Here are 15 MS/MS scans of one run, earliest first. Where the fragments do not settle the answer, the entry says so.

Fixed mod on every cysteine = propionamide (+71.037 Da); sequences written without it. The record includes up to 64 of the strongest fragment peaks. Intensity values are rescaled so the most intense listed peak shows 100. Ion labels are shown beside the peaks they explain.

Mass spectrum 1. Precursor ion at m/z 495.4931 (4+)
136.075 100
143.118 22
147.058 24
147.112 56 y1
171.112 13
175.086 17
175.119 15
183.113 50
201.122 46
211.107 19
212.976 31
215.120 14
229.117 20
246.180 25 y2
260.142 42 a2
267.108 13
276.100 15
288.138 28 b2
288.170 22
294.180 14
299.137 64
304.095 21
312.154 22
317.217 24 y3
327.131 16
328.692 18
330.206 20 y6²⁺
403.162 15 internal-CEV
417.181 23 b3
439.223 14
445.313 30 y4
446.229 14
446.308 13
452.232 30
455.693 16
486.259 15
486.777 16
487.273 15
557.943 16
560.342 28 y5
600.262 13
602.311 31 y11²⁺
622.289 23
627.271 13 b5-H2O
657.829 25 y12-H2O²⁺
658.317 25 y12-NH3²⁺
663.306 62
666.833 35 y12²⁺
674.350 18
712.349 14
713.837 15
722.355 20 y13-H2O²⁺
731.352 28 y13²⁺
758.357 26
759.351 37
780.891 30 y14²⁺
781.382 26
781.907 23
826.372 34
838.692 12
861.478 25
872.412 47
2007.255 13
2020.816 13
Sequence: LCEVEEGDKEDVDKAVK with an M+2 precursor
Certainty: 0.99
Chemical formula: C82H137N21O33S
Protein's organism: Bos taurus

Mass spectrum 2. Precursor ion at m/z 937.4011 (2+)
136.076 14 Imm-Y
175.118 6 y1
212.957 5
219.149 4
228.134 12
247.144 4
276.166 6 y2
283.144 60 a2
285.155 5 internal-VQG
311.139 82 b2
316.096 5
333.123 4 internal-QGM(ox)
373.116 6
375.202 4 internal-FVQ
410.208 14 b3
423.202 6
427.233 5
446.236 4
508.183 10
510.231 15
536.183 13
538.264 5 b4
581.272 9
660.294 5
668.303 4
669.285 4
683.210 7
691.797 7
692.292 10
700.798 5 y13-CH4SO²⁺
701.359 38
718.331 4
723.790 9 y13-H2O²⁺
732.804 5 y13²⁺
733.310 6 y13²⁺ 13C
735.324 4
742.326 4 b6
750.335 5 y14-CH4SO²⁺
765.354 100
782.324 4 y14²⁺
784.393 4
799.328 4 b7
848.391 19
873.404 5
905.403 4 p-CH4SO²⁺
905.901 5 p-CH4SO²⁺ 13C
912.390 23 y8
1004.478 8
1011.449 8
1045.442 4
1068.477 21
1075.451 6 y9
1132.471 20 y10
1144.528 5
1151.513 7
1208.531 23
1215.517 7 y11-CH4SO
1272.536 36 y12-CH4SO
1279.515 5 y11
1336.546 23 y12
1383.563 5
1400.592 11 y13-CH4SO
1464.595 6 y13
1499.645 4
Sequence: YFVQGM(ox)GYMPSASM(diox)TR
Certainty: 0.45
Also possible: YFVQGM(ox)GYM(diox)PSASMTR (prob. 0.40)
Protein's organism: Bos taurus

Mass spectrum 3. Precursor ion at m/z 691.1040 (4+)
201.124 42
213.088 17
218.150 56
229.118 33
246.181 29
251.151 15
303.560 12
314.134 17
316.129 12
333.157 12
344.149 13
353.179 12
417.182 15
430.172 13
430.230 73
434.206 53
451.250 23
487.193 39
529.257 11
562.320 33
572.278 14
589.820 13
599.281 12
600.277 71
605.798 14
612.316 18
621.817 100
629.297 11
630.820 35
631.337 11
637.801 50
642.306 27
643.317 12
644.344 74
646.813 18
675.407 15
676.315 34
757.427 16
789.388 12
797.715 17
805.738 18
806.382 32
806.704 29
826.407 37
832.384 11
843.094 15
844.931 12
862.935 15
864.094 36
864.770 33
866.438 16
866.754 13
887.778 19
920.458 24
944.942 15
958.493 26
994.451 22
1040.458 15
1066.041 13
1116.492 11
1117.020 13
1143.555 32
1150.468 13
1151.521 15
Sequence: unidentified

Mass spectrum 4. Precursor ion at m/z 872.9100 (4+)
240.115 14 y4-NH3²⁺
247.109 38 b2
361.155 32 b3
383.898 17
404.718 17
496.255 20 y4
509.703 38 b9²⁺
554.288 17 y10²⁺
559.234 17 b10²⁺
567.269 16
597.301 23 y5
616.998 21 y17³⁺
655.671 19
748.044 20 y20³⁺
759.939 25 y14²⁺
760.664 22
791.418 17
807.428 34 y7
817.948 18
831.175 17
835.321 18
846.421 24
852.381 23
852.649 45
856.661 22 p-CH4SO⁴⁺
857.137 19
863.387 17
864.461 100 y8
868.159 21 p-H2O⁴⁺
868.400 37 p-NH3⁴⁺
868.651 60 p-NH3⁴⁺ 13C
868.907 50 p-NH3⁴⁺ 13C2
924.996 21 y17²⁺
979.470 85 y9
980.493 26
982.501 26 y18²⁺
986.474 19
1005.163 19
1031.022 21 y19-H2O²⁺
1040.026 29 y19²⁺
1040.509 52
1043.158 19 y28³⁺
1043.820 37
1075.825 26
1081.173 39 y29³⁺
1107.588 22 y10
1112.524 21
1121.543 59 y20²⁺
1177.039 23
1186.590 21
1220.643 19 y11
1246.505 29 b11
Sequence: M(ox)VNN(deam)GHSFNVEYDDSQDKAVLKDGPLTGTYR with an M+1 precursor
Certainty: 0.70
Also possible: M(ox)VNNGHSFN(deam)VEYDDSQDKAVLKDGPLTGTYR with an M+1 precursor (prob. 0.10); M(ox)VNNGHSFNVEYDDSQDKAVLKDGPLTGTYR with an M+2 precursor (prob. 0.05)
Protein's organism: Bos taurus

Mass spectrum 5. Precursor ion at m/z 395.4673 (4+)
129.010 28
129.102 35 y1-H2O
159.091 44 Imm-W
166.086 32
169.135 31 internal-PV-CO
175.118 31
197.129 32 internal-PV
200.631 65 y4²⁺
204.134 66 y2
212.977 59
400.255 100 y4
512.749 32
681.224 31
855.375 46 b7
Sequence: VWPHGDYPLIPVGK with an M+1 precursor
Certainty: 0.60

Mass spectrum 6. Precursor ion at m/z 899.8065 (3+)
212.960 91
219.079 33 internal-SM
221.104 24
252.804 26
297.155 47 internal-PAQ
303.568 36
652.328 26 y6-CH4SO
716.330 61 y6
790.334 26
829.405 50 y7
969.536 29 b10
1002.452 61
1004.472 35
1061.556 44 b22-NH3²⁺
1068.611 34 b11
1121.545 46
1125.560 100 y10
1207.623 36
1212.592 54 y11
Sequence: EKIAALQSAGVVVSMSPAQLGTTM(ox)YK with an M+1 precursor
Certainty: 0.60

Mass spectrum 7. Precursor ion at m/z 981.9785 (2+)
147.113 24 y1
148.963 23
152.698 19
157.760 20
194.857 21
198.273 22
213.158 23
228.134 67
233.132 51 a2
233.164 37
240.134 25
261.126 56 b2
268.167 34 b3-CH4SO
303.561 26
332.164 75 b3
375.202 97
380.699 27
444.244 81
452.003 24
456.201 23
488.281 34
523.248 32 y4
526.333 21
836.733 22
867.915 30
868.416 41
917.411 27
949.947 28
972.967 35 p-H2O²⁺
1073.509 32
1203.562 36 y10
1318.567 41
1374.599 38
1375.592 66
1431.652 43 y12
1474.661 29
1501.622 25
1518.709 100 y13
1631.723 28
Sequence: M(ox)IALSIDSVEDHLAW(diox)SK
Certainty: 0.85
Chemical formula: C85H135N21O30S
Mass error: +1.0 ppm

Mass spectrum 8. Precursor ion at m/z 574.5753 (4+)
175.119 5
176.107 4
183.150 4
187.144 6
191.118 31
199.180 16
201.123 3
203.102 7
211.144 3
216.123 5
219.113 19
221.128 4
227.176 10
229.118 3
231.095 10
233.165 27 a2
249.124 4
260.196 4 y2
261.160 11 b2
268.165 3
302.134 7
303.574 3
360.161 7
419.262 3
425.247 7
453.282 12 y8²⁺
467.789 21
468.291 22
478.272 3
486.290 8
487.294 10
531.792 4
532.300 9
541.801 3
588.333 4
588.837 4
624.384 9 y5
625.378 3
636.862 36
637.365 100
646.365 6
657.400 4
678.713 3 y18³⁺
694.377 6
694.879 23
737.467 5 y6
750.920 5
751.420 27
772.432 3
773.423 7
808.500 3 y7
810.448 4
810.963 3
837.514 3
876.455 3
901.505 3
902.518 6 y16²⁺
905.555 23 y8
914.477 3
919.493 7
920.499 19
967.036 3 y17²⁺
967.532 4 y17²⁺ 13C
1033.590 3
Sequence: IFTEALEKLESQPAIHQVLK with an M+1 precursor
Certainty: 0.90
Chemical formula: C105H172N26O31
Protein's organism: Bos taurus

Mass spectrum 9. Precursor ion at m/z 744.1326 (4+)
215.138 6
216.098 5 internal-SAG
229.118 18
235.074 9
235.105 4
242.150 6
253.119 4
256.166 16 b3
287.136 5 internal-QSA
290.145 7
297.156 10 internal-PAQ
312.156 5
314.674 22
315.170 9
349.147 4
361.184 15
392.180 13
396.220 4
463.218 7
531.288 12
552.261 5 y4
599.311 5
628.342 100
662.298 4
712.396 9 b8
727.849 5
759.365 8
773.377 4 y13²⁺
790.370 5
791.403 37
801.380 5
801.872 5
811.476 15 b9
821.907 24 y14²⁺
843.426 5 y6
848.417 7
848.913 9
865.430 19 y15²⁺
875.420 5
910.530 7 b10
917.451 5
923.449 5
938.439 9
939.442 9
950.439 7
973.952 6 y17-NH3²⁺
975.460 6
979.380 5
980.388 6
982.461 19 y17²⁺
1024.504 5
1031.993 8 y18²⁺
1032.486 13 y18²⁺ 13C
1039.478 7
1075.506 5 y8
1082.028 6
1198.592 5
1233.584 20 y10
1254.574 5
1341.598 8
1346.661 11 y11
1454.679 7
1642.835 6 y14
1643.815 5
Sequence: IAALQSAGVVVSM(ox)SPAQLGTTMYKEFEK with an M+1 precursor
Certainty: 0.90
Chemical formula: C131H214N32O42S2
Protein's organism: Bos taurus

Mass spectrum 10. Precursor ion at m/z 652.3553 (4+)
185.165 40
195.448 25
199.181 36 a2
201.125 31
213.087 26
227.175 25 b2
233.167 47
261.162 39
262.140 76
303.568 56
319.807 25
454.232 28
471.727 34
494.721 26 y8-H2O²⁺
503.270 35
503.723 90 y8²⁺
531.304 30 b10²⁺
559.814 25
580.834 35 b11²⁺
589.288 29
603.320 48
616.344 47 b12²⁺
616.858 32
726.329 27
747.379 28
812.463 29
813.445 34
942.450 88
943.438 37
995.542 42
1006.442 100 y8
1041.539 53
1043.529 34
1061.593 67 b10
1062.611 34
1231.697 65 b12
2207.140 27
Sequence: LLLAHPSITDVAVIGVPDM(ox)TWGQR with an M+1 precursor
Certainty: 0.50
Also possible: LLLAHPSITDVAVIGVPDMTW(ox)GQR with an M+1 precursor (prob. 0.05)

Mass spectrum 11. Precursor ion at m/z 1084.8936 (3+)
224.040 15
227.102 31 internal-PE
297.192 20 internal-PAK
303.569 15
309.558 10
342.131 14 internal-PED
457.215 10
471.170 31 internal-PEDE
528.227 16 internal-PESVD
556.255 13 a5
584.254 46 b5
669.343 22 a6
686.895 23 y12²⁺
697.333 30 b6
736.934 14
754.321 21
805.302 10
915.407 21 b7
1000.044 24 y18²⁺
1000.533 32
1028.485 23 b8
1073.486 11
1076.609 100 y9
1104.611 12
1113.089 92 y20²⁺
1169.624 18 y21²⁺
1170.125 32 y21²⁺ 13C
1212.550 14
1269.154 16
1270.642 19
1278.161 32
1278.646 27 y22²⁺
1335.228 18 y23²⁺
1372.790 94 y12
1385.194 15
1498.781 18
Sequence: IPEDEIW(diox)LPEPESVDVPAKPITTTFLQR
Certainty: 0.40

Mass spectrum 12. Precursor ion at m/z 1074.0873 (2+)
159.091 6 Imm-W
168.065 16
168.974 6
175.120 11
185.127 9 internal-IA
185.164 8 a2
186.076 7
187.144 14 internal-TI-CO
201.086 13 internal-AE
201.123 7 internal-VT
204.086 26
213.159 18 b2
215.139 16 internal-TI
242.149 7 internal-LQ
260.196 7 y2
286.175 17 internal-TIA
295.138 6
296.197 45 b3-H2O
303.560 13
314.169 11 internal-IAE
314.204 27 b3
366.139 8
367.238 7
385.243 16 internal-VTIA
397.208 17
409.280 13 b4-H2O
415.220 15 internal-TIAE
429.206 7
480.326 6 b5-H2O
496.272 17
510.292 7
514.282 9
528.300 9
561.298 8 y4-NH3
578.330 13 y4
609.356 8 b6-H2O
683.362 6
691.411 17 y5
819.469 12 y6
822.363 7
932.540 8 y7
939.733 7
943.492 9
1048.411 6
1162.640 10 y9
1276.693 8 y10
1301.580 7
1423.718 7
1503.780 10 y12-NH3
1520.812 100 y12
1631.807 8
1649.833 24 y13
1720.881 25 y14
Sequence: IVTIAEPFNTELQLW(kyn)QIK
Certainty: 0.90
Chemical formula: C100H159N23O29
Mass error: -3.4 ppm
Protein's organism: Bos taurus

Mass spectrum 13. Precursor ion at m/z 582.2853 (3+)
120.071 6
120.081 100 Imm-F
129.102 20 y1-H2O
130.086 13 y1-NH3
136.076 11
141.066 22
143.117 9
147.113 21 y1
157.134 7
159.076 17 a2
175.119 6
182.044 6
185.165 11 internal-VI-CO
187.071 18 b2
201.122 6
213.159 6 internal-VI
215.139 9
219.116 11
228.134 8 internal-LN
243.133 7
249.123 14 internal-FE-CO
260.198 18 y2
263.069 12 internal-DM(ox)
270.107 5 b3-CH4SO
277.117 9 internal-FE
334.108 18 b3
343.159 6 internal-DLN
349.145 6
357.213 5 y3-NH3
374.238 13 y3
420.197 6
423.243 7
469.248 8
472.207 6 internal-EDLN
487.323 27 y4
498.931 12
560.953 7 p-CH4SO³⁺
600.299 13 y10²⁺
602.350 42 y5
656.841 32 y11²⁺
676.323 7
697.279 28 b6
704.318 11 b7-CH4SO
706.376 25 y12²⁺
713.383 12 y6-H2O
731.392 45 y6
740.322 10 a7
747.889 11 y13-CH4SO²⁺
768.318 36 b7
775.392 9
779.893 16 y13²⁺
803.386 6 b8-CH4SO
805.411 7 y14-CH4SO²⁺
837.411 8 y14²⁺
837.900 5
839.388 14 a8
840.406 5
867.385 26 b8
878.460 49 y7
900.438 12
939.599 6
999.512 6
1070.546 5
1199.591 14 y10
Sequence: ADM(ox)VIEAVFEDLNLK with a sodium ion in place of a proton (+21.982 Da); the site is not settled
Certainty: 0.90

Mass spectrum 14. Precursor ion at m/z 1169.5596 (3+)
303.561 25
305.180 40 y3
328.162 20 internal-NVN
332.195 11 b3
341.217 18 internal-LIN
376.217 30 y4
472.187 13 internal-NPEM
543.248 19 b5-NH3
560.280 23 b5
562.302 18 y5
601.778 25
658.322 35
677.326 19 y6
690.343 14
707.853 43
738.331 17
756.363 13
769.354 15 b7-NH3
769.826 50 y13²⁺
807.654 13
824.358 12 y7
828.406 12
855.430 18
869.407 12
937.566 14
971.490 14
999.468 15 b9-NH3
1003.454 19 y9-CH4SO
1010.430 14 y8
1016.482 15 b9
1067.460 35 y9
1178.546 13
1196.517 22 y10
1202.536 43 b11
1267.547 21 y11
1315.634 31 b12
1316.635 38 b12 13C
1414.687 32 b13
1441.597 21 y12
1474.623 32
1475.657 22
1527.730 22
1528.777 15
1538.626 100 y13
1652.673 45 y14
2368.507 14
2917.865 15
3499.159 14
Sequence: FALNNPEMVEGLVLINVNPCAEGWM(ox)DWAASK with an M+1 precursor
Certainty: 0.95
Chemical formula: C156H237N39O47S3
Protein's organism: Bos taurus

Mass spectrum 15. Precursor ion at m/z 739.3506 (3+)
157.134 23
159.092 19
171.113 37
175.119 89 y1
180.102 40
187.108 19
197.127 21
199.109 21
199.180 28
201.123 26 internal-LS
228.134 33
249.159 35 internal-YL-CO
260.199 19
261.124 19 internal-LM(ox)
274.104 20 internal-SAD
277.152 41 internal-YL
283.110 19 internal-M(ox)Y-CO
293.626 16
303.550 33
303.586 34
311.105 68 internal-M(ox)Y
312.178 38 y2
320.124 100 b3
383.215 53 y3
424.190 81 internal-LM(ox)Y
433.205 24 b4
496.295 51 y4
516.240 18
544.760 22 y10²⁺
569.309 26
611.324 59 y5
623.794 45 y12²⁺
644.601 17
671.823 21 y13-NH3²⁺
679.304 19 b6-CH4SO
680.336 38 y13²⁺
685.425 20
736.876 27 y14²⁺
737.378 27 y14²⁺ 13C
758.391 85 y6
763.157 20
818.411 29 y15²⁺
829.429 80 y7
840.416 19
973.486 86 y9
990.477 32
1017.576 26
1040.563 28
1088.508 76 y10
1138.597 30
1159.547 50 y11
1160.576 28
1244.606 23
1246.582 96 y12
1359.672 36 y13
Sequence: DGFLM(ox)YLLSADGSAFDLAHR with an M+1 precursor
Certainty: 0.90
Chemical formula: C99H147N25O31S
Protein's organism: Bos taurus

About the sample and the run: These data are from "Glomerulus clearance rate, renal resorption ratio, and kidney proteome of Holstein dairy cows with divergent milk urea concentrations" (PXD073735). The analysed material came from Bos taurus. Sample details: strain: German Holstein; material: kidney cortex and medulla; medium: total mixed ration, 15% crude protein. Peptides were produced with trypsin as the protease. The measurements were made on Q Exactive HF.